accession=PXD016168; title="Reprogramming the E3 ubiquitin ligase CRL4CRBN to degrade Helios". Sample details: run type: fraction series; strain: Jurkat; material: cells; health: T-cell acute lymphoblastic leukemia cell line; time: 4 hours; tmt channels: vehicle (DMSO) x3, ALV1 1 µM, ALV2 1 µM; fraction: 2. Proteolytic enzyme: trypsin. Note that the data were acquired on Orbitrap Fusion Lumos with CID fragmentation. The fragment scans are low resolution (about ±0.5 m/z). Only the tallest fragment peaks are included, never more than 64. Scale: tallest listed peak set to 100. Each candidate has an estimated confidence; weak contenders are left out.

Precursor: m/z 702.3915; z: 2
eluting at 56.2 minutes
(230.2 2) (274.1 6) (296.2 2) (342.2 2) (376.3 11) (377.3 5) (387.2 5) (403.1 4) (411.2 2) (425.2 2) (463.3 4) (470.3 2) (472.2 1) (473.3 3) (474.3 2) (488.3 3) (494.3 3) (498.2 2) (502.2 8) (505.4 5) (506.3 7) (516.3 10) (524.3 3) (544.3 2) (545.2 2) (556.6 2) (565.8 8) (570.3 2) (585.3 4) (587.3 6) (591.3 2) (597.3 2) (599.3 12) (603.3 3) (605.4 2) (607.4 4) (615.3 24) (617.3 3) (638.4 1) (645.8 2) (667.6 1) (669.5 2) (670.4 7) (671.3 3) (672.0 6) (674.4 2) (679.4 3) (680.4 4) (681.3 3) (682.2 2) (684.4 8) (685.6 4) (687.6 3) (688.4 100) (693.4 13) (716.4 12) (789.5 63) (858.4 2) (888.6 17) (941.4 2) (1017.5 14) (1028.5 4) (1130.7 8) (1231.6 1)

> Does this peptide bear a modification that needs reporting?
Yes, record carbamidomethylation on C2 and a TMT 6/10/11-plex tag on K10.

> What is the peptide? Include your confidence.
LC[Carbamidomethyl]IEVTPQSK[TMT6plex]
P(correct): 99%

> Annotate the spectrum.
b2 at 274.1, y1 at 376.3, b3 at 387.2, y2 at 463.3, a4 at 488.3, b4-H2O at 498.2, b4 at 516.3, y8++ at 565.8, a5 at 587.3, y3 at 591.3, b5-H2O at 597.3, b5 at 615.3, y4-H2O at 670.4, y4-H2O iso1 at 671.3, y4 at 688.4, precursor-H2O++ at 693.4, b6 at 716.4, y5 at 789.5, y6 at 888.6, b8 at 941.4, y7 at 1017.5, b9 at 1028.5, y8 at 1130.7

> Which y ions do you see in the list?
y1, y2, y3, y4, y5, y6, y7 and y8.

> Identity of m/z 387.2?
The peak at m/z 387.2 belongs to b3, i.e. the first 3 residues (LCI), charge 1+.

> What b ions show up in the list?
b2, b3, b4, b5, b6, b8 and b9.

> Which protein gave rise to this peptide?
ATP-binding cassette sub-family E member 1 (ABCE1, P61221), residues 37 to 46.